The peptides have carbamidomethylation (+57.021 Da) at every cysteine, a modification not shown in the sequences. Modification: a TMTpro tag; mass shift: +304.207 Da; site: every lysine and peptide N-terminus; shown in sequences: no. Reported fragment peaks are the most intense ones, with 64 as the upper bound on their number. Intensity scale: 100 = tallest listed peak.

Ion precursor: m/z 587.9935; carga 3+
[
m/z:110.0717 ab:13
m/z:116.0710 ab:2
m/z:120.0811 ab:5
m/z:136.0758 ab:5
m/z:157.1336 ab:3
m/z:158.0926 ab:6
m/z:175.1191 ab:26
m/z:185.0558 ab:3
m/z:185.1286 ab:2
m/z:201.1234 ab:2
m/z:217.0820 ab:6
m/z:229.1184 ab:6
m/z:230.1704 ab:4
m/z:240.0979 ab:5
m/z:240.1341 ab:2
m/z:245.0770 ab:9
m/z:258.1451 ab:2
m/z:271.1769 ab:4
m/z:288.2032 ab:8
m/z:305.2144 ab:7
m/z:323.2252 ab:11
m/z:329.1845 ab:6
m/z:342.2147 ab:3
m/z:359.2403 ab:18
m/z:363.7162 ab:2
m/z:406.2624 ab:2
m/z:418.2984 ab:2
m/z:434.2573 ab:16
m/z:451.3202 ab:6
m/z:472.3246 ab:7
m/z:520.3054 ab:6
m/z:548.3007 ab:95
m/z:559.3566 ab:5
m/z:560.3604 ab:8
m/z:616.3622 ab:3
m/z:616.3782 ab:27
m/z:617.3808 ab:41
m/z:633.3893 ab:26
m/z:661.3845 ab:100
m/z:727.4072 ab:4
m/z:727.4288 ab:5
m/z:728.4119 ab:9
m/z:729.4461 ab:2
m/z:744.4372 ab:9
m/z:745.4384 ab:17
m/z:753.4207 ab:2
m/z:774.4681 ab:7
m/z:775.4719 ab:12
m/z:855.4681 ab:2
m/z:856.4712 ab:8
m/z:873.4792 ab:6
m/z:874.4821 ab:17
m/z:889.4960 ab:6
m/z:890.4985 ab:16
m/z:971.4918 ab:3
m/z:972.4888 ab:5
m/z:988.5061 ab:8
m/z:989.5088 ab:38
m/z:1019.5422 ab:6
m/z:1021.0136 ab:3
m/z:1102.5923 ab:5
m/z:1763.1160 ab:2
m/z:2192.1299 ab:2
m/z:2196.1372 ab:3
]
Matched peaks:
175.12	y1 +R
288.20	y2 +L
359.24	y3 +A
472.32	y4 +I
559.36	y5 +S
616.38	y6 +G
744.44	y7 +Q
873.48	y8 +E
988.51	y9 +D
434.26	b1 +E
548.30	b2 +N
661.38	b3 +L
774.47	b4 +L
889.50	b5 +D
158.09	y1-NH3
271.18	y2-NH3
342.21	y3-NH3
727.41	y7-NH3
363.72	y7-H2O++
855.47	y8-H2O
406.26	a1
520.31	a2
633.39	a3
157.13	internal IA-CO
185.13	internal IA
201.12	internal SI
217.08	internal DE-CO
229.12	internal LD
240.13	internal GSI-H2O
245.08	internal DE
258.15	internal GSI
329.18	internal GSIA
305.21	tag ion
Candidate sequences:
1. ENLLDEQGSIALR [0.99]
Precursor mass error: -0.4 ppm; Matched intensity: 63%; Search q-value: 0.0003; Organism: Python bivittatus; Precursor neutral mass: 1760.959 Da; Order not shown by the fragments: none

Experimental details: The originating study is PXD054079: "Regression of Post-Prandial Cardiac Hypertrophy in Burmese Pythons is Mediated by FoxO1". The sample under study is from Python bivittatus. Experimental condition: material: heart ventricle tissue; mixed: pooled feeding timepoints (TMT multiplex). The digesting enzyme was trypsin. The mass spectrometer used for acquisition was Q Exactive HF-X. The peak lists were processed by MaxQuant, which moves fragments of known charge to their 1+ m/z.